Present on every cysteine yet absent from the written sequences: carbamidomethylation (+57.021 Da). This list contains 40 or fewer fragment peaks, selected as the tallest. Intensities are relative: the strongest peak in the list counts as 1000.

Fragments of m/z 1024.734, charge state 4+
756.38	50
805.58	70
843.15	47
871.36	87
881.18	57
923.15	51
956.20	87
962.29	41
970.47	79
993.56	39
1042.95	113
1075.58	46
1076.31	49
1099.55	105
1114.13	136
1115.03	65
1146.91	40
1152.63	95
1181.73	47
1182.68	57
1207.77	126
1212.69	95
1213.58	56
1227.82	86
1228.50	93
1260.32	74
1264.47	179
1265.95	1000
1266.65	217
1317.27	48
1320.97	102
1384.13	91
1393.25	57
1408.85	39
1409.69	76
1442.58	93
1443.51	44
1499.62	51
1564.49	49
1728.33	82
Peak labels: y7 at 756.38, y8 +D at 871.36, y9 +V at 970.47, y10 +E at 1099.55, y11 +I at 1212.69, y27(2+) at 1499.62, b22(2+) at 1207.77, b24(2+) +II at 1320.97, b29(3+) at 1042.95, b31(3+) +VD at 1114.13, b32(3+) +D at 1152.63, b35(3+) +PEN at 1265.95, b34(3+) or y23-18(2+) at 1227.82, b26-17(2+) or b26-18(2+) at 1384.13, b27(2+) or y26(2+) at 1442.58, y11 13C at 1213.58
Peptide call: DATNAPDFGAHNQHFSPDLTNYIIGSVIEVDDPENPGK as its M+1 isotope
Confidence in the match: speculative
Next best: DATN[+0.9840]APDFGAHNQHFSPDLTNYIIGSVIEVDDPENPGK (speculative); DATNAPDFGAHN[+0.9840]QHFSPDLTNYIIGSVIEVDDPENPGK (speculative); DATNAPDFGAHNQHFSPDLTN[+0.9840]YIIGSVIEVDDPENPGK (speculative)
Observed mass: 4094.907 Da (M+1 peak)

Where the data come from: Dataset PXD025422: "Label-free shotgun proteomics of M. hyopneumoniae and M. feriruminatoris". Species in the dataset: Mesomycoplasma hyopneumoniae 232 and Mycoplasma feriruminatoris. The peptides result from digestion with trypsin. Which instrument and fragmentation? LTQ Orbitrap Velos and CID. Fragment masses are of low resolution, good to about 0.5 m/z.